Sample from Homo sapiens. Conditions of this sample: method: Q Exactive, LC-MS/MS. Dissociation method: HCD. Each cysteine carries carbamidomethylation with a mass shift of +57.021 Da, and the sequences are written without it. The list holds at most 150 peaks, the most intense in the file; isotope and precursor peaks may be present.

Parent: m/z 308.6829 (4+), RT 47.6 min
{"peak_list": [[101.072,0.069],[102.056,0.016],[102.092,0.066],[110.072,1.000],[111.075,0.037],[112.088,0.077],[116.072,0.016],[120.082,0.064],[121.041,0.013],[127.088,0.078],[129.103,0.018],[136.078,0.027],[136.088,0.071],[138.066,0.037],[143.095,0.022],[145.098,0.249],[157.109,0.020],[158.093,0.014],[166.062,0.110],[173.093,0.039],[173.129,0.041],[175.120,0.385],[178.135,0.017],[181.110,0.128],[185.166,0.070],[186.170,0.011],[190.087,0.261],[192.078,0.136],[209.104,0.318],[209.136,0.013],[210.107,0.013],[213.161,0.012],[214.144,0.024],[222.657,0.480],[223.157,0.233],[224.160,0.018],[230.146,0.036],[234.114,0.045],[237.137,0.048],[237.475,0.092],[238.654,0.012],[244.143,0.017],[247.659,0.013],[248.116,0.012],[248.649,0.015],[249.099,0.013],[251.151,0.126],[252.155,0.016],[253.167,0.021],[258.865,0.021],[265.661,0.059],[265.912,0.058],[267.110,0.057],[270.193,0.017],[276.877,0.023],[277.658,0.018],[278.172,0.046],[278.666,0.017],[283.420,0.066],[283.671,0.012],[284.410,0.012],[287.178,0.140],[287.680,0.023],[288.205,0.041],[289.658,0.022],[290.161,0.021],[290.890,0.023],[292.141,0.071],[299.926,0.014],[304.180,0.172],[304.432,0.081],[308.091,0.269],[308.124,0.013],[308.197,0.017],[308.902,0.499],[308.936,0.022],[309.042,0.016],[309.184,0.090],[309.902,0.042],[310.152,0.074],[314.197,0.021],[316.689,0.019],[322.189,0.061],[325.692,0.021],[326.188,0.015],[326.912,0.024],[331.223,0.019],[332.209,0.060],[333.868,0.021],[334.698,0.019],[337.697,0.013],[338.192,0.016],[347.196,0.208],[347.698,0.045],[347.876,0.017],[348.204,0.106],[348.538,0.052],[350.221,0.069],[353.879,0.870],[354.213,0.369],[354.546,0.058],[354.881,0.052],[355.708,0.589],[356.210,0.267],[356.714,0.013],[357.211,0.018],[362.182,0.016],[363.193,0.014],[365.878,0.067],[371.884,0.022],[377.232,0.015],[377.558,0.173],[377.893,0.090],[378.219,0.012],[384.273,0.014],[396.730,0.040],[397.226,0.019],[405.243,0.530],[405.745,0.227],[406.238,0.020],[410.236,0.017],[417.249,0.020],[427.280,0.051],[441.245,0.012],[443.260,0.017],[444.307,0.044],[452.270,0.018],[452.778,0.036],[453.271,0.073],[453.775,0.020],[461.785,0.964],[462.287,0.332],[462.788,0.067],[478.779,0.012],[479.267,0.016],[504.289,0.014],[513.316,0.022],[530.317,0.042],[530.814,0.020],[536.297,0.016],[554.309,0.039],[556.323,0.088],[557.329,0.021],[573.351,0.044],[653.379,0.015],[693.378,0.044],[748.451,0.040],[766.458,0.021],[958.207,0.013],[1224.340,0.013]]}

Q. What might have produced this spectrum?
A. TAHLVHELRR
Estimated probability: 0.99

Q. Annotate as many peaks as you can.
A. 110.072 is immonium H, 461.785 is y7^2, 353.879 is y8^3, 355.708 is y5^2, 405.243 is y6^2, 222.657 is y3^2, 175.120 is y1, 354.213 is y8^3 isotope, 462.287 is y7^2 isotope, 209.104 is int(AH), 356.210 is y5^2 isotope, 145.098 is a2, 223.157 is int(HL-CO), 405.745 is y6^2 isotope, 347.196 is y5-NH3^2, 377.558 is y9^3, 304.180 is parent-H2O^4, 287.178 is y4^2, 181.110 is int(AH-CO), 251.151 is int(HL), 237.475 is y5^3, 377.893 is y9^3 isotope, 556.323 is y4-NH3, 304.432 is parent-H2O^4 isotope, 112.088 is immonium R-NH3, 453.271 is y7-NH3^2, 292.141 is b3-H2O, 185.166 is int(LV-CO), 350.221 is int(HLV), 462.788 is y7^2 2nd isotope, 283.420 is y9^4, 322.189 is int(AHL), 265.661 is y8^4, 265.912 is y8^4 isotope, 354.546 is y8^3 2nd isotope, 267.110 is int(HE), 354.881 is y8^3 3rd isotope, 427.280 is y3-NH3, 237.137 is int(VH), 278.172 is y4-H2O^2, 347.698 is y5-NH3^2 isotope, 444.307 is y3, 693.378 is y5-NH3, 573.351 is y4, 530.317 is y8^2, 396.730 is y6-NH3^2, 173.093 is b2, 111.075 is immonium H isotope, 452.778 is y7-H2O^2, 214.144 is y3-NH3^2, 287.680 is y4^2 isotope, 557.329 is y4-NH3 isotope, 314.197 is y2-NH3, 157.109 is y1-H2O, 453.775 is y7-NH3^2 isotope, 530.814 is y8^2 isotope, 331.223 is y2, 224.160 is int(HL-CO) isotope, 278.666 is y4-NH3^2, 270.193 is int(LR), 536.297 is int(HELR), 102.056 is immonium E, 252.155 is int(HL) isotope, 479.267 is int(LVHE), 158.093 is y1-NH3, 249.099 is int(HE-H2O), 210.107 is int(AH) isotope, 356.714 is y5^2 2nd isotope, 213.161 is int(LV), 283.671 is y9^4 isotope, 186.170 is int(LV-CO) isotope